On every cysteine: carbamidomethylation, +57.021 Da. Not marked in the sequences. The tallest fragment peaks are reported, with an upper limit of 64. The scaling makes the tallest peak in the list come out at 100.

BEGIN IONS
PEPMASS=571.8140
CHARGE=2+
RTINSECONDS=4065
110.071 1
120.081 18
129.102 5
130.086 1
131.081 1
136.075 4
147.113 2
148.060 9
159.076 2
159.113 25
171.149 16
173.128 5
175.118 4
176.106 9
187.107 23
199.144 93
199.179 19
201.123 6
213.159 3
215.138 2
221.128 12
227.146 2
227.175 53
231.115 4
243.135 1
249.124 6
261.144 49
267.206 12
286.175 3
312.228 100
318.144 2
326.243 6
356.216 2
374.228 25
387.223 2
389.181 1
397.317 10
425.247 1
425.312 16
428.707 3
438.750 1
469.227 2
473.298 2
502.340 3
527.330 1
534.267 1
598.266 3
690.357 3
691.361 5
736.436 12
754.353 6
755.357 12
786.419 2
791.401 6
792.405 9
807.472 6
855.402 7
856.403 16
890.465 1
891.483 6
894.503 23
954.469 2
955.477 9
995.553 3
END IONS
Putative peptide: FTSAYATLIR (fairly confident)
Formula: C53H83N13O15
Matched intensity: 14%
Bonds covered: 6 of 9
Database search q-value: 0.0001
Neutral mass: 1141.613 Da
Residues whose order the peaks leave open: Y5-A6, T7-I9
Fragment matches: y8 at 894.503; imm F at 120.081; a2 at 221.128; y6 at 736.436; b2 at 249.124; y7 at 807.472; imm Y at 136.075; y1 at 175.118; b2-H2O at 231.115; y4 at 502.340; y9 at 995.553; b3-H2O at 318.144; b4-H2O at 389.181; y8-H2O++ at 438.750
Probable co-eluting peptide: SVVTGVEM(ox)FR, 2+, precursor 570.79. Ions: b2 at 187.107; b3 at 286.175; b4 at 387.223; y3 at 469.227; y4 at 598.266; y6 at 754.353; y7 at 855.402; y8 at 954.469

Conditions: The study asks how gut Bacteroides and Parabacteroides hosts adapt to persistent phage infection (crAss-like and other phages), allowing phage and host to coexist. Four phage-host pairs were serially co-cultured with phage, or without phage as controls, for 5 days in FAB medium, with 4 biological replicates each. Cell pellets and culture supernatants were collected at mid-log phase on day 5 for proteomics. Peptides were generated by digestion with trypsin. Tandem mass spectra were obtained on Orbitrap Exploris 480 by means of HCD fragmentation.